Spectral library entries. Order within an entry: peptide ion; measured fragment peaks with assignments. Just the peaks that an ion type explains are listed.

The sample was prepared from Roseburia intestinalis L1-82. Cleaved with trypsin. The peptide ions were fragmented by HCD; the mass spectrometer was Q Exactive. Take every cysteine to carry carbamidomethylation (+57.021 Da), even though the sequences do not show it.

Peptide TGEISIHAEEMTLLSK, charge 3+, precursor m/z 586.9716
129.102 926 y1-18
130.086 322 y1-17
131.082 503 a2
141.066 123 b2-18
147.113 579 y1
159.076 999 b2
173.128 314 internal IS-28
183.113 90 internal IS-18
187.071 260 internal GE
187.144 108 internal TL-28
197.128 367 internal TL-18
199.180 84 internal LL-28
201.123 489 internal IS
209.103 147 internal HA
215.139 250 internal TL
216.134 173 y2-18
225.123 79 internal EI-18
227.175 57 internal LL
234.145 792 y2
243.134 118 internal EI
251.150 96 internal IH
260.124 87 a3
270.108 139 b3-18
288.119 559 b3
300.155 93 internal GEI
320.172 75 internal SIH-18
338.182 203 internal SIH
347.228 330 y3
387.186 73 internal GEIS
409.219 60 internal SIHA
460.313 139 y4
561.359 126 y5
579.794 639 y10(2+)
636.339 122 y11(2+)
679.852 264 y12(2+)
692.401 90 y6
736.394 227 y13(2+)
800.917 113 y14(2+)
821.437 113 y7
829.426 236 y15(2+)
950.485 228 y8
1021.522 445 y9
1158.582 312 y10
1180.527 68 b11-18
1198.538 62 b11
1358.697 57 y12
Posterior probability: 0.99

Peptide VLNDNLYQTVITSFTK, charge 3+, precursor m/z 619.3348
129.102 102 y1-18
130.086 56 y1-17
136.076 999 imm Y
147.113 80 y1
185.165 564 a2
213.160 242 b2
230.149 65 y2-18
248.160 278 y2
318.145 70 internal TSF-18
327.202 54 b3
336.155 53 internal TSF
343.161 117 internal LND
344.120 209 internal NDN
395.228 156 y3
437.202 50 internal TSFT
442.230 53 b4
457.204 186 internal LNDN
482.261 233 y4
539.246 81 b5-17
556.273 121 b5
583.308 468 y5
652.329 111 b6-17
669.356 201 b6
678.380 66 y6-18
696.392 692 y6
795.460 157 y7
815.394 65 b7-17
896.508 264 y8
1006.559 74 y9-18
1007.547 93 y9-17
1024.564 86 y9
1169.622 81 y10-18
Posterior probability: 0.99

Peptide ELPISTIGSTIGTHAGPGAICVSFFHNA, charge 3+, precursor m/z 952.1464
201.123 214 internal IS
209.103 78 internal HA
211.144 779 internal LP
212.103 91 internal GPG
215.139 999 a2
225.123 105 b2-18
226.118 81 internal AGP
243.134 437 b2
252.109 172 internal HN
258.144 73 internal IGS
280.165 194 internal PIS-18
285.134 168 internal FH
298.176 570 internal PIS
322.175 258 b3-18
324.131 87 y3-17
340.187 240 b3
341.157 793 y3
399.223 304 internal PIST
435.260 207 b4-18
453.271 87 b4
488.225 212 y4
512.308 98 internal PISTI
635.294 107 y5
871.907 87 y17(2+)
872.408 170 y17(2+) isotope
928.444 76 y18(2+)
928.950 103 y18(2+) isotope
978.973 71 y19(2+)
981.422 210 y8
1022.485 82 y20(2+)
1022.988 117 y20(2+) isotope
1041.997 87 y21-18(2+)
1042.493 154 y21-17(2+)
1050.999 447 y21(2+)
1094.506 128 y9
1107.539 141 y22(2+)
1158.060 161 y23(2+)
1192.573 87 y24-18(2+)
1193.077 167 y24-17(2+)
1201.580 430 y24(2+)
1258.123 97 y25(2+)
1306.650 132 y26(2+)
1319.620 214 y12
1358.632 67 y13-18
1359.616 69 y13-17
1376.642 445 y13
1447.676 252 y14
1584.741 147 y15
1742.806 150 y17
Posterior probability: 0.99

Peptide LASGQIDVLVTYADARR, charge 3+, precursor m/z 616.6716
136.076 75 imm Y
145.061 83 internal SG
157.133 693 a2
158.092 23 y1-17
159.076 62 internal AS
173.129 46 internal VT-28
175.119 270 y1
185.128 501 b2
185.165 73 internal VL-28
186.087 117 internal GQ
187.108 54 internal DV-28
201.123 58 internal VT
201.632 50 y3(2+)
213.160 69 internal VL
215.103 59 internal DV
229.118 50 internal ID
254.149 33 b3-18
255.109 55 internal SGQ-18
272.160 52 b3
273.119 263 internal SGQ
311.171 23 b4-18
328.185 117 internal IDV
344.157 39 internal ASGQ
385.229 37 y3-17
386.203 32 internal SGQI
402.257 257 y3
426.720 76 y7(2+)
439.227 24 b5-18
457.242 33 b5
476.254 82 y8(2+)
517.285 37 y4
532.796 170 y9(2+)
570.312 24 y5-18
571.295 23 y5-17
582.330 514 y10(2+)
588.322 24 y5
639.843 465 y11(2+)
696.385 414 y12(2+)
734.359 45 y6-17
751.386 45 y6
751.902 88 y13-17(2+)
760.415 99 y13(2+)
760.918 107 y13(2+) isotope
780.418 57 y14-17(2+)
788.925 309 y14(2+)
823.435 62 y15-18(2+)
823.933 69 y15-17(2+)
824.433 76 y15-17(2+) isotope
832.441 999 y15(2+)
834.422 55 y7-18
835.405 122 y7-17
852.431 93 y7
858.953 44 y16-18(2+)
859.458 72 y16-18(2+) isotope
867.960 413 y16(2+)
934.477 87 y8-17
951.497 64 y8
1046.573 27 y9-18
1047.562 86 y9-17
1064.586 39 y9
1261.652 56 y11-17
1278.680 26 y11
1279.688 30 y11 isotope
Posterior probability: 0.99

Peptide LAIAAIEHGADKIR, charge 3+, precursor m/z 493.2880
102.055 62 imm E
110.071 223 imm H
115.087 33 internal AA-28
129.066 25 internal GA
143.081 37 internal AA
157.133 999 a2
175.119 228 y1
185.128 878 b2
200.139 24 y3-17(2+)
215.139 39 internal IE-28
243.133 26 internal IE
249.098 31 internal EH-18
256.165 389 internal AIA
267.108 54 internal EH
288.202 37 y2
298.212 75 b3
314.171 24 internal AIE
327.202 107 internal AIAA
341.254 47 a4
369.249 25 b4
380.192 24 internal IEH
385.207 59 internal AAIE
398.724 366 y7(2+)
416.297 216 y3
451.231 23 internal AIEH
454.240 79 y8-18(2+)
463.246 132 y8(2+)
519.788 178 y9(2+)
531.323 34 y4
555.307 407 y10(2+)
581.819 40 y11-18(2+)
590.825 687 y11(2+)
602.363 63 y5
638.358 23 y12-18(2+)
647.367 362 y12(2+)
659.382 376 y6
682.885 243 y13(2+)
796.441 344 y7
907.471 37 y8-18
925.483 272 y8
1038.569 82 y9
1109.605 39 y10
1180.640 35 y11
Posterior probability: 0.99

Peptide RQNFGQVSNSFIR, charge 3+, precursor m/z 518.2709
112.087 38 imm R-17
120.081 646 imm F
157.108 47 y1-18
158.092 41 y1-17
159.113 35 internal VS-28
174.087 29 internal SN-28
175.119 288 y1
186.087 111 internal GQ
187.107 42 internal VS
202.082 95 internal SN
205.097 26 internal FG
207.113 30 internal SF-28
217.097 21 internal SF-18
233.165 31 internal FI-28
235.107 34 internal SF
261.160 22 internal FI
265.129 22 b4-17(2+)
268.140 25 b2-17
271.103 45 internal SNS-18
271.176 92 y2-17
273.643 105 b4(2+)
285.167 97 b2
288.203 130 y2
289.114 59 internal SNS
293.640 57 b5-17(2+)
302.153 171 b5(2+)
333.156 22 internal FGQ
349.150 43 internal NSF
357.669 40 b6-17(2+)
366.182 33 b6(2+)
371.214 71 a3
382.183 42 b3-17
390.176 17 internal QNF
399.210 609 b3
406.712 22 b7-18(2+)
415.716 23 b7(2+)
418.245 32 y3-17
435.271 129 y3
466.751 28 y8-18(2+)
504.292 16 y4-18
522.303 257 y4
529.251 26 b4-17
546.278 235 b4
575.305 72 a5
586.272 55 b5-17
603.299 477 b5
618.333 29 y5-18
619.318 65 y5-17
636.346 410 y5
703.363 268 a6
706.351 148 y6-17
714.332 51 b6-17
723.378 999 y6
731.357 906 b6
802.431 131 a7
805.420 56 y7-17
822.446 369 y7
830.426 74 b7
899.449 17 b8-18
933.479 33 y8-17
950.506 47 y8
990.503 36 y9-17
1007.525 19 y9
Posterior probability: 0.99